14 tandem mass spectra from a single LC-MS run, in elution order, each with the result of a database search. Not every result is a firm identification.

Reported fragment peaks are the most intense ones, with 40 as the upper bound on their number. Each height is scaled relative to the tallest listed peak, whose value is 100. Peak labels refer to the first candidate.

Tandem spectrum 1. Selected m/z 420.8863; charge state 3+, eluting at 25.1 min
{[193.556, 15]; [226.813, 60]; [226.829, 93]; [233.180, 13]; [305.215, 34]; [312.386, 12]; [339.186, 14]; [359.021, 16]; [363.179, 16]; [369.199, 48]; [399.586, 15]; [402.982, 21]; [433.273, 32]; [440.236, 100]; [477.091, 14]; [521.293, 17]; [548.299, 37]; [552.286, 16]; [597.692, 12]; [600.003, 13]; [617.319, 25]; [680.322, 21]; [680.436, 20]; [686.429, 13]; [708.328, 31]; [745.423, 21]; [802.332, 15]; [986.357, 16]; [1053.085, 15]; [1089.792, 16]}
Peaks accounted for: intact tag (305.215) | y3 (369.199) | b1 (433.273) | y4 (440.236) | b2 (548.299) | b3 (708.328)
Best hit: (+304.21)-QDC(+57.02)IAHGR, 0.85
Monoisotopic mass: 1259.6365 Da
Precursor mass error: +0.4 ppm
Measured neutral mass: 1259.637 Da

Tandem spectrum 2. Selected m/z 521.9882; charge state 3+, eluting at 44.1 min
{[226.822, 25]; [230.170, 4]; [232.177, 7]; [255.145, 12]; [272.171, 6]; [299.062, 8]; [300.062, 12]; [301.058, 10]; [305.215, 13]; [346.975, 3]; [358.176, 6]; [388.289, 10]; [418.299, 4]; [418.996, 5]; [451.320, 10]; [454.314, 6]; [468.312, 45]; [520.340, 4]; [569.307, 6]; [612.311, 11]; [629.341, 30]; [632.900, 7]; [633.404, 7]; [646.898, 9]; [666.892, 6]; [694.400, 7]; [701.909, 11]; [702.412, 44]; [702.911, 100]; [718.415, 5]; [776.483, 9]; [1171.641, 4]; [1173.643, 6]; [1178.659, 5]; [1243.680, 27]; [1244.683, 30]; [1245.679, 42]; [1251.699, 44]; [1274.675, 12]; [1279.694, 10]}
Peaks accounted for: y2-NH3 (255.145) | y2 (272.171) | intact tag (305.215) | b3²⁺ (468.312) | y5-NH3 (612.311) | y5 (629.341) | b6²⁺ (646.898)
Best hit: (+304.21)-PTK(+304.21)PPYPR, 0.30
Measured neutral mass: 1562.943 Da

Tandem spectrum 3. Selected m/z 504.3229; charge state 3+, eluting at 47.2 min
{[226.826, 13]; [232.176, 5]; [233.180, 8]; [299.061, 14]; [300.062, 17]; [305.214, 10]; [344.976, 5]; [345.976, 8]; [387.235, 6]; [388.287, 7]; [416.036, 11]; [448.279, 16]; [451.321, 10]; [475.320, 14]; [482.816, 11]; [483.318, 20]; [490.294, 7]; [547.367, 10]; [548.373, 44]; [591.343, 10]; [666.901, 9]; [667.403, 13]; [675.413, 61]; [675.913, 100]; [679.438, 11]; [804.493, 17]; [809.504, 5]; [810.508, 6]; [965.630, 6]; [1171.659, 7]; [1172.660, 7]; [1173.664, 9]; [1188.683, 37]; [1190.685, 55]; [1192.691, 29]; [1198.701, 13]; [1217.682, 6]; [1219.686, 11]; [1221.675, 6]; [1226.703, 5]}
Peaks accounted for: -
Best hit: no peptide assigned
Measured neutral mass: 1509.947 Da

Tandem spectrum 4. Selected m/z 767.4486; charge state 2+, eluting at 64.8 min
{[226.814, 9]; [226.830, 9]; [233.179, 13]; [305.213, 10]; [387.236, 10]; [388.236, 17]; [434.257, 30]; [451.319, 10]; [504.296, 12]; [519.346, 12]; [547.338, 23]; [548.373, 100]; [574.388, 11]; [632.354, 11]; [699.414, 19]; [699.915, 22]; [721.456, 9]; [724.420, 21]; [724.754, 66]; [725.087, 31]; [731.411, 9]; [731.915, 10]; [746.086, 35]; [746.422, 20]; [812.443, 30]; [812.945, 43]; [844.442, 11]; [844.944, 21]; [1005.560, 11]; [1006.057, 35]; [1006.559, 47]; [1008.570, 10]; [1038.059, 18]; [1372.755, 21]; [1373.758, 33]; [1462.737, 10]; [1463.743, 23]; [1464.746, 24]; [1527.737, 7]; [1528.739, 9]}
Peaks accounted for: intact tag (305.213) | a3 (548.373)
Best hit: (+304.21)-LSASLATGGLSPR, 0.60
Measured neutral mass: 1532.883 Da

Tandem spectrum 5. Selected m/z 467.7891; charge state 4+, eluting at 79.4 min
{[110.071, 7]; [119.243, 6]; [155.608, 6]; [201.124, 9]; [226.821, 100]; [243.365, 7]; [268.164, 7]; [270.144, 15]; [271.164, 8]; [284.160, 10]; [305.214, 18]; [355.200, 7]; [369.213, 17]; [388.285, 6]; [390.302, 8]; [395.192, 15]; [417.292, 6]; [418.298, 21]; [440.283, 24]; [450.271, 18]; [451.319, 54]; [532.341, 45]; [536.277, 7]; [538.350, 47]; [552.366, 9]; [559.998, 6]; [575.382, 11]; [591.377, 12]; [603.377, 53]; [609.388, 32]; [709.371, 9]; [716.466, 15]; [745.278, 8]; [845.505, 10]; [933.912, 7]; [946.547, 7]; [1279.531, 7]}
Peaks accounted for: int TV (201.124) | intact tag (305.214) | a1 (390.302) | b1 (418.298) | y1 (451.319) | b2 (532.341) | y2 (538.350) | a3 (575.382) | y3-H2O (591.377) | b3 (603.377) | y3 (609.388) | b4 (716.466) | b5 (845.505) | b6 (946.547)
Best hit: (+304.21)-INALETVTIASK(+304.21), 0.99
Monoisotopic mass: 1867.1276 Da
Precursor mass error: -0.1 ppm
Measured neutral mass: 1867.127 Da

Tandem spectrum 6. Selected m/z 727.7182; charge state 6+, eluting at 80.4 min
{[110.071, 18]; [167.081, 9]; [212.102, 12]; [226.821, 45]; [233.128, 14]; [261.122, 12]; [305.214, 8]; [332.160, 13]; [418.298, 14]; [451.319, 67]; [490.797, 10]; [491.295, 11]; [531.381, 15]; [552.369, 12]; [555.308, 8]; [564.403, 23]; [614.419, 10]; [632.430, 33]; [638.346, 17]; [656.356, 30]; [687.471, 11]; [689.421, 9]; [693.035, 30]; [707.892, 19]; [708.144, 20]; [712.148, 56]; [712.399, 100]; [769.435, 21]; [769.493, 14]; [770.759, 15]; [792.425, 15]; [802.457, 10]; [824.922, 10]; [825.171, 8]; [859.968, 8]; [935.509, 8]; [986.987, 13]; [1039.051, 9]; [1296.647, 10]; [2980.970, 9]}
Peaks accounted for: imm H (110.071) | intact tag (305.214) | int PYA (332.160) | y1 (451.319) | y2 (552.369) | b2 (555.308) | b3-H2O (638.346) | b3 (656.356) | y3 (689.421) | b4 (769.435) | b6-H2O (935.509)
Best hit: (+304.21)-SYTLPSLPYAYDALEPHFDK(+304.21)QTM(+15.99)EIHHTK(+304.21), 0.60
Measured neutral mass: 4360.266 Da

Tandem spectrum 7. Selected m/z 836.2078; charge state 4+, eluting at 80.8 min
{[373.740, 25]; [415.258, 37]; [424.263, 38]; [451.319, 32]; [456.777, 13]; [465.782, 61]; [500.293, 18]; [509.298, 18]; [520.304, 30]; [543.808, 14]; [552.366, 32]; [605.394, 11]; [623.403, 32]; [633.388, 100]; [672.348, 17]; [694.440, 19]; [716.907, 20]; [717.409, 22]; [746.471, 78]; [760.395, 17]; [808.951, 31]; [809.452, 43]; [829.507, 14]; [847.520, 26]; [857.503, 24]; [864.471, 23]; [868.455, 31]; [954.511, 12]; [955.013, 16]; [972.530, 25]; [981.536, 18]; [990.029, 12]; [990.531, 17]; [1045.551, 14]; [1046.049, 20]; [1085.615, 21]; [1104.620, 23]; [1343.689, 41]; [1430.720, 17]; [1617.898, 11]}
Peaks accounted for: b2-H2O (415.258) | y1 (451.319) | b3 (520.304) | y2 (552.366) | y3-H2O (605.394) | y3 (623.403) | b4 (633.388) | y4 (694.440) | y10²⁺ (716.907) | y10²⁺ M+1 (717.409) | b5 (746.471) | y12²⁺ (808.951) | y12²⁺ M+1 (809.452) | b6-H2O (829.507) | b6 (847.520) | y5 (857.503) | y13-NH3²⁺ (864.471) | y14²⁺ (954.511) | y14²⁺ M+1 (955.013) | y6 (972.530) | y15²⁺ (990.029) | y15²⁺ M+1 (990.531) | y16-NH3²⁺ (1045.551) | y16-NH3²⁺ M+1 (1046.049) | y7 (1085.615) | b9-H2O (1104.620)
Best hit: (+304.21)-GASIITTSSIQAYQPSPHLLDYAATK(+304.21), 0.99
Monoisotopic mass: 3340.8164 Da
Precursor mass error: -4.3 ppm
Measured neutral mass: 3340.802 Da

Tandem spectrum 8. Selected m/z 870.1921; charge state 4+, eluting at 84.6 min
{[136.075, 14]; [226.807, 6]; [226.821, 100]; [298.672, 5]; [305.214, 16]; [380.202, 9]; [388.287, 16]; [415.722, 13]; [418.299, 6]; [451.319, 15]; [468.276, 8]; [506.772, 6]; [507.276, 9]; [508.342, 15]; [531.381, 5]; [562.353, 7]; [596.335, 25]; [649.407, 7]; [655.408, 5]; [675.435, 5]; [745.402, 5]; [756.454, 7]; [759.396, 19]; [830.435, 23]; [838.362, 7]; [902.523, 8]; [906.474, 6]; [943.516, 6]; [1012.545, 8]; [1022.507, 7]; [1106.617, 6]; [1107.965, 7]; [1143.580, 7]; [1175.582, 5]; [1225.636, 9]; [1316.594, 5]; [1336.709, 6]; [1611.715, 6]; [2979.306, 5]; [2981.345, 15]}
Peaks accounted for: imm Y (136.075) | intact tag (305.214) | b1 (468.276) | b2 (596.335) | int LEK(+304.21) (675.435) | b3 (759.396) | b4 (830.435) | b10²⁺ (902.523) | b5 (943.516) | b6-H2O (1012.545) | b16-H2O²⁺ (1225.636)
Best hit: (+304.21)-YQYALSVLEK(+304.21)PM(+15.99)DFTGNDTYNLDR, 0.90
Monoisotopic mass: 3476.7419 Da
Precursor mass error: -0.8 ppm
Measured neutral mass: 3476.739 Da

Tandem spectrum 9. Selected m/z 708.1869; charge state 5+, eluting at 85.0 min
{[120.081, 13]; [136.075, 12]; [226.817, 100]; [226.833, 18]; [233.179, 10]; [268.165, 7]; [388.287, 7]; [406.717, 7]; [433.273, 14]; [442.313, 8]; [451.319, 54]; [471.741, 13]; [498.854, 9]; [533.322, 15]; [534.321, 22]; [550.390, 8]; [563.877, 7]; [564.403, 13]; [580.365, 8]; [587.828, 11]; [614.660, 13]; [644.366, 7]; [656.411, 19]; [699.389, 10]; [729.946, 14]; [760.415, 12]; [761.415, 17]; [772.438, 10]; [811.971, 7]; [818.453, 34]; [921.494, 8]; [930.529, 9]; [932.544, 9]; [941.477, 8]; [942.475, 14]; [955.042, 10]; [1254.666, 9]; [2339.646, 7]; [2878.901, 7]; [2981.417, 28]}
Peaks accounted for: imm F (120.081) | imm Y (136.075) | b1 (433.273) | y2²⁺ (442.313) | y1 (451.319) | y3²⁺ (498.854) | b2 (534.321) | y6²⁺ (656.411) | y7²⁺ (729.946) | b4 (760.415) | b6 (930.529) | y10²⁺ (955.042)
Best hit: (+304.21)-QTPEIGYMPGHLTWYFGEELK(+304.21)K(+304.21), 0.90
Monoisotopic mass: 3535.8995 Da
Precursor mass error: -0.4 ppm
Measured neutral mass: 3535.898 Da

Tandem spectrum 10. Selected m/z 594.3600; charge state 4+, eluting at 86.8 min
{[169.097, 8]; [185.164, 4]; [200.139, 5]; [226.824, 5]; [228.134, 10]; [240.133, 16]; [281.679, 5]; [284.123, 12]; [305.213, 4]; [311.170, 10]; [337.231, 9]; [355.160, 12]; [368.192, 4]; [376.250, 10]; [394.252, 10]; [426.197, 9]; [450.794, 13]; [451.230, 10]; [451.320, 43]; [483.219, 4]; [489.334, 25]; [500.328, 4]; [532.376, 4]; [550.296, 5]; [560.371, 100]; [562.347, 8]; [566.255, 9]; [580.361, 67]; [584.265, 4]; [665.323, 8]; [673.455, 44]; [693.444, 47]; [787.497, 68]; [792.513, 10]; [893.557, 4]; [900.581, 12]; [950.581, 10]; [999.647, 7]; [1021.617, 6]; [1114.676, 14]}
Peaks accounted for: int PA (169.097) | int IN-CO (200.139) | int IN (228.134) | int PAA (240.133) | y2-H2O²⁺ (281.679) | int DPA (284.123) | intact tag (305.213) | int PAAA (311.170) | int DPAA (355.160) | int PAAAG (368.192) | b1 (376.250) | y1 (451.320) | b2 (489.334) | a3 (532.376) | b3 (560.371) | y2-H2O (562.347) | y2 (580.361) | b4 (673.455) | y3 (693.444) | b5 (787.497) | y4 (792.513) | y5 (893.557) | b6 (900.581) | y6 (950.581) | b7 (999.647) | y7 (1021.617) | b8 (1114.676)
Best hit: (+304.21)-ALAINLVDPAAAGTVIEK(+304.21), 0.99
Monoisotopic mass: 2373.4128 Da
Precursor mass error: -0.8 ppm
Measured neutral mass: 2373.411 Da

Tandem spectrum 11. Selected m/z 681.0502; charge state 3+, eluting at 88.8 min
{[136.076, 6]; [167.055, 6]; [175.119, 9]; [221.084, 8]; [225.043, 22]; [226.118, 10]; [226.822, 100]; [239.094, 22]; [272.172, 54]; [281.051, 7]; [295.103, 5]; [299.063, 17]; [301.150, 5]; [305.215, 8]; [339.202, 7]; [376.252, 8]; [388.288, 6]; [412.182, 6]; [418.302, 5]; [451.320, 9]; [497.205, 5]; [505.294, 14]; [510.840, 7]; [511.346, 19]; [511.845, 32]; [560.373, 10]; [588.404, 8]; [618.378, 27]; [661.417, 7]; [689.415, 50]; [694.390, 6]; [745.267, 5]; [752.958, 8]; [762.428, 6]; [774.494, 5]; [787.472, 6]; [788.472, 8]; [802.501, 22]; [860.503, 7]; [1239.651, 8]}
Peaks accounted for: y1 (175.119) | y2 (272.172) | intact tag (305.215) | int IPQ (339.202) | b1 (376.252) | b2 (505.294) | b3 (618.378) | a4 (661.417) | b4 (689.415) | b5 (802.501) | y10 (1239.651)
Best hit: (+304.21)-AELAIPQLTWLNDPR, 0.90
Monoisotopic mass: 2040.1329 Da
Precursor mass error: -2.0 ppm
Measured neutral mass: 2040.129 Da

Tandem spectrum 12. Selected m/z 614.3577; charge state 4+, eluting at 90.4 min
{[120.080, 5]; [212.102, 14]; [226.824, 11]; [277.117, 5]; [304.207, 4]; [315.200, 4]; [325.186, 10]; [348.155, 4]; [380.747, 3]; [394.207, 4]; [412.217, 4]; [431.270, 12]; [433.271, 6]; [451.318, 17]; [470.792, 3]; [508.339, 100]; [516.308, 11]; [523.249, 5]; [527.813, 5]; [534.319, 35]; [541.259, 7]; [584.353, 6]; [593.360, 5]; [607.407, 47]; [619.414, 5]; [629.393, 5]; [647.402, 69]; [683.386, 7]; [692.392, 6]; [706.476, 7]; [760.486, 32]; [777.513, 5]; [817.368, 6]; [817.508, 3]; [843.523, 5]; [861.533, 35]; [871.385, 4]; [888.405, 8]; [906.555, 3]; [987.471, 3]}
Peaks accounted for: imm F (120.080) | int PN (212.102) | int EF (277.117) | y3²⁺ (304.207) | int PNL (325.186) | int FEA (348.155) | y5-NH3²⁺ (380.747) | int PNLS (412.217) | b2 (433.271) | y1 (451.318) | y2 (508.339) | b3-H2O (516.308) | b3 (534.319) | int PNLSE (541.259) | y3 (607.407) | b4-H2O (629.393) | b4 (647.402) | y10-NH3²⁺ (683.386) | y4 (706.476) | b5 (760.486) | y5 (777.513) | b6-H2O (843.523) | b6 (861.533) | y6 (906.555)
Best hit: (+304.21)-GATLLTPNLSEFEAVVGK(+304.21), 0.99
Monoisotopic mass: 2453.4027 Da
Precursor mass error: -0.4 ppm
Measured neutral mass: 2453.402 Da

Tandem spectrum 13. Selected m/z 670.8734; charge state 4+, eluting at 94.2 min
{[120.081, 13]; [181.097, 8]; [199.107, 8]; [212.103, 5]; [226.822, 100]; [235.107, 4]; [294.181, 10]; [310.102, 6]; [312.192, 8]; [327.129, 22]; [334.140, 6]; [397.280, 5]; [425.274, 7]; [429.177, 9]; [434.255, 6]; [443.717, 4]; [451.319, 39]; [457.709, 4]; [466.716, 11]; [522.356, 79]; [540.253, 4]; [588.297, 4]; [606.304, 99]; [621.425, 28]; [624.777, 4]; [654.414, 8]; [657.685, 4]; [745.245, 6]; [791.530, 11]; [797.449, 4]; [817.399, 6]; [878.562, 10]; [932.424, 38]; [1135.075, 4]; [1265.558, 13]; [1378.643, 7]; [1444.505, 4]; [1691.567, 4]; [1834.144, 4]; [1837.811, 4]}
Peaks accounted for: imm F (120.081) | int PT-H2O (181.097) | int PT (199.107) | int PN (212.103) | int IPT-H2O (294.181) | int IPT (312.192) | int DPN (327.129) | int DFA (334.140) | int IPTL (425.274) | b1 (434.255) | y1 (451.319) | y2 (522.356) | b3-H2O (588.297) | b3 (606.304) | y3 (621.425) | y5 (791.530) | b5 (817.399) | y6 (878.562) | b6 (932.424) | b9 (1265.558) | b10 (1378.643)
Best hit: (+304.21)-EGDPNDFADIPTLLSGLVAK(+304.21), 0.99
Monoisotopic mass: 2679.4616 Da
Precursor mass error: +1.1 ppm
Measured neutral mass: 2679.464 Da

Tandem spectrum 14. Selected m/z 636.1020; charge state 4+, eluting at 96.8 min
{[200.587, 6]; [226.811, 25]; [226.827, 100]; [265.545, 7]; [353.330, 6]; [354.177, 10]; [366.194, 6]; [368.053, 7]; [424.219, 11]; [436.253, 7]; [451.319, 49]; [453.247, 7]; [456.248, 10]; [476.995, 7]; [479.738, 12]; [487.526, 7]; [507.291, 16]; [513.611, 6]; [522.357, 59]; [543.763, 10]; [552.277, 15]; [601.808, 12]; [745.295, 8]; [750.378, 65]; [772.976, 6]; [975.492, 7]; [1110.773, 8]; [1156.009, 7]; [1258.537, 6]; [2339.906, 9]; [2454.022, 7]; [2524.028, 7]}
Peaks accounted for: int PQQ (354.177) | b1 (436.253) | y1 (451.319) | int PQQV (453.247) | b2 (507.291) | y2 (522.357) | b4 (750.378) | b6 (975.492)
Best hit: (+304.21)-MAENPQQVLDFLTDLAK(+304.21), 0.90
Monoisotopic mass: 2540.3806 Da
Precursor mass error: -0.7 ppm
Measured neutral mass: 2540.379 Da

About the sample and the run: Proteolysis was carried out with trypsin. Run on Orbitrap Fusion Lumos.